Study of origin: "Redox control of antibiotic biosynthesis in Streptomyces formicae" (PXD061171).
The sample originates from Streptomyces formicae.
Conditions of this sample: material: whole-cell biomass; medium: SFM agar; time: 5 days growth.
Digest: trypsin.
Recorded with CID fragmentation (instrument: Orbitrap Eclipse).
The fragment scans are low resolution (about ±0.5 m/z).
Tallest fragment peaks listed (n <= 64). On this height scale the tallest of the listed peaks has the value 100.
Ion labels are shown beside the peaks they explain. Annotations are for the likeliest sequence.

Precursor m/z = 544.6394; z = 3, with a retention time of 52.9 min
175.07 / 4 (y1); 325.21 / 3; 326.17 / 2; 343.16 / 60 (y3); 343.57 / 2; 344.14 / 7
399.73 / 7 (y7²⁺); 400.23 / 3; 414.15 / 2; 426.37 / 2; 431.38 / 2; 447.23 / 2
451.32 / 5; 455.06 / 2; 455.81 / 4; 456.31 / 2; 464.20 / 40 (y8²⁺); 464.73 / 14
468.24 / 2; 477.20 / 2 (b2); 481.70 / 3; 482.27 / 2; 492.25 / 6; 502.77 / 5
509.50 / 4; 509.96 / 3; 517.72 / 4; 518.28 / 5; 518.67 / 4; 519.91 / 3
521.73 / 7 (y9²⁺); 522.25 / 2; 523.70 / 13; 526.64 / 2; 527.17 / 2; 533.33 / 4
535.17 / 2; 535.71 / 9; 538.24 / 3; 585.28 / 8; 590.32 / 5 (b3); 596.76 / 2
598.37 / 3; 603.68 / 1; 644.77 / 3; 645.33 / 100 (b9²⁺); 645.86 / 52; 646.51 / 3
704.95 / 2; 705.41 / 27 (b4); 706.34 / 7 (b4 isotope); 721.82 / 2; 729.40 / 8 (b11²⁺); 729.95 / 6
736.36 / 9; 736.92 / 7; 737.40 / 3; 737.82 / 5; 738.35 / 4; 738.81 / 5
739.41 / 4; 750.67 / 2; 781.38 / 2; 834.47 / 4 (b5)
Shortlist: {"(tmtpro)-ATLDEALRDPAR": 0.99}
Molecular formula: C63[13C]7H119N19[15N]2O23
Monoisotopic mass: 1630.8963 Da
Error: +0.0 ppm
Bonds covered: 6 of 11
Source protein: UTP--glucose-1-phosphate uridylyltransferase (KY5_0696c, A0A291Q2M0)
Residues: 270-281